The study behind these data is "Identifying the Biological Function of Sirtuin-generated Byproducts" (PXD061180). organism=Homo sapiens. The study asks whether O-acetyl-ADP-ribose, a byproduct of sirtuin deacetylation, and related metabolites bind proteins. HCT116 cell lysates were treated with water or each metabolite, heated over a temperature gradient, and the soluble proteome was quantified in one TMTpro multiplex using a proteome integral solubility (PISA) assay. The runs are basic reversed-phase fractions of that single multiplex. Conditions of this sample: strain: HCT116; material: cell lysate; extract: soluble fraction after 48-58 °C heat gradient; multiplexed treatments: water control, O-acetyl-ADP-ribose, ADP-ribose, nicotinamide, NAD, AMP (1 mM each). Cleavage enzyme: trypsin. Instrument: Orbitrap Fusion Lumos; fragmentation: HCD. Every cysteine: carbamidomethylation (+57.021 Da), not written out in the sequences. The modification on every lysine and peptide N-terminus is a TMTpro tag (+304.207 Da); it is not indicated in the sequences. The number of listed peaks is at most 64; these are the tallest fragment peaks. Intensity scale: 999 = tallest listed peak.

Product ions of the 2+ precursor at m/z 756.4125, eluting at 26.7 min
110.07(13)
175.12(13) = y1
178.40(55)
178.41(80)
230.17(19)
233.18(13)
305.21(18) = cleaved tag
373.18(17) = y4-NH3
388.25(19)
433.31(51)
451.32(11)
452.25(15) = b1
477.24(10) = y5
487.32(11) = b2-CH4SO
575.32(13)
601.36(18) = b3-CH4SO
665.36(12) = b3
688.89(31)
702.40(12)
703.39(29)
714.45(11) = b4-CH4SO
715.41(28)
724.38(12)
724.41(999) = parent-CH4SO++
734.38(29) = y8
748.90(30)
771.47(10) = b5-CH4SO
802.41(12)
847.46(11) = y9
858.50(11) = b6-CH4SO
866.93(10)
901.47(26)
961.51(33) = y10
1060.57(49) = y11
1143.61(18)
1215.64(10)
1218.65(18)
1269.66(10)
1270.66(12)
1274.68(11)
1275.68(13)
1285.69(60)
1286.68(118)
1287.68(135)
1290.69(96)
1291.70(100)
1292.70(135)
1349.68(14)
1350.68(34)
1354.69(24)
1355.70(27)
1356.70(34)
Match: M[Oxidation]VNIGSLSTGGR
Confidence: fairly confident, 90%
Molecular formula: C56[13C]7H111N17[15N]2O21S | Calculated mass: 1510.8098 Da | Error: +0.4 ppm | Share of listed intensity explained: 49% | Bond coverage: 6 of 11 | Precursor neutral mass: 1510.810 Da | Peptide ends: one end was not made by the enzyme